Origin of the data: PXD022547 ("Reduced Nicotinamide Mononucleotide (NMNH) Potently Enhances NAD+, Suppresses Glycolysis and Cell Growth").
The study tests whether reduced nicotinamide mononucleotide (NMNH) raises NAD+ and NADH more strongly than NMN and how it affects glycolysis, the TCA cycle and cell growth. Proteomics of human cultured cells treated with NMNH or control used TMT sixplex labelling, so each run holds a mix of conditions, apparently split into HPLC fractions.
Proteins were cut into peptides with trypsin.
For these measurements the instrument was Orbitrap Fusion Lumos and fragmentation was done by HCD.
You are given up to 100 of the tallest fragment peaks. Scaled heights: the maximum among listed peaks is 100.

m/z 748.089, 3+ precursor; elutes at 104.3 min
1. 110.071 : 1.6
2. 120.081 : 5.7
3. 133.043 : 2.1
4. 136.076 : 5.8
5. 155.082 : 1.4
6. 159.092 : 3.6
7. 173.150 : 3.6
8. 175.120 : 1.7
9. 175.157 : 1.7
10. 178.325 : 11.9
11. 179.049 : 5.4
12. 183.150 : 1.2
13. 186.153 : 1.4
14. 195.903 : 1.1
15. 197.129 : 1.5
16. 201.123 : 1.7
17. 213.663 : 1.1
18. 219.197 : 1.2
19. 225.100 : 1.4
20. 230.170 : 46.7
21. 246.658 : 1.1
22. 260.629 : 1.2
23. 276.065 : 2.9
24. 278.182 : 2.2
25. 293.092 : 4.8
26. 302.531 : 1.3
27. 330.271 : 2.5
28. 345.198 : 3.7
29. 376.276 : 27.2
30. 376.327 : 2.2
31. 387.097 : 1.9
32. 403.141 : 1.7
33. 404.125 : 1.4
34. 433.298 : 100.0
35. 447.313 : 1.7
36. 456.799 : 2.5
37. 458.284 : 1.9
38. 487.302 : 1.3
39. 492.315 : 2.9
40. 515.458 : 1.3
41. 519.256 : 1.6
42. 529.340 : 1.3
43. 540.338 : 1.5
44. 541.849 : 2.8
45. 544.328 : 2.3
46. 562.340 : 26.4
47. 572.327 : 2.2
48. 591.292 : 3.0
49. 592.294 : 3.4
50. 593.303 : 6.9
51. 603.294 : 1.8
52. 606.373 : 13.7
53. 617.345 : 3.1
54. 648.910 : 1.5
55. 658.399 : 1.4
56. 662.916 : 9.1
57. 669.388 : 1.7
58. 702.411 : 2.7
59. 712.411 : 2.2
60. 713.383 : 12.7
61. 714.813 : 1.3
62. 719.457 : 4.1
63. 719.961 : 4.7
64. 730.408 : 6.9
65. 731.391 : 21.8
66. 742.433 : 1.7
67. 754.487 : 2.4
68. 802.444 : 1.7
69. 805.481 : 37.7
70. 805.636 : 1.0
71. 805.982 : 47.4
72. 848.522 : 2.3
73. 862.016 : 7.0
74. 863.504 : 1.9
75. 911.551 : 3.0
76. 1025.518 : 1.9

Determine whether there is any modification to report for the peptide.
Yes. The peptide carries the following: a TMT 6/10/11-plex tag on the N-terminus, a TMT 6/10/11-plex tag on K4 and carbamidomethylation on C16.

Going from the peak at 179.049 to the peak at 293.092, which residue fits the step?
The observed gap, 114.043, agrees with the residue mass of asparagine (N), 114.043.

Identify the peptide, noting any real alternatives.
(+229.16)-DLPK(+229.16)AVELLGDIVQNC(+57.02)
Estimated confidence: almost certain

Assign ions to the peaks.
133.043 (imm C(cam)), 179.049 (y1), 230.170 (intact tag), 276.065 (y2-NH3), 293.092 (y2), 345.198 (b1), 403.141 (y3-H2O), 404.125 (y3-NH3), 456.799 (b4++), 458.284 (b2), 492.315 (b5++), 541.849 (b6++), 606.373 (b7++), 662.916 (b8++), 719.457 (b9++), 719.961 (b9++ iso1), 805.481 (b11++), 805.982 (b11++ iso1), 862.016 (b12++), 911.551 (b13++)

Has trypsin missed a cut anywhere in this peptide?
The missed-cleavage count is 1, with no cut after K4.

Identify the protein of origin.
Cytochrome b-c1 complex subunit 1, mitochondrial (UQCRC1, P31930), residues 139 to 154.

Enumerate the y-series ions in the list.
y1 and y2.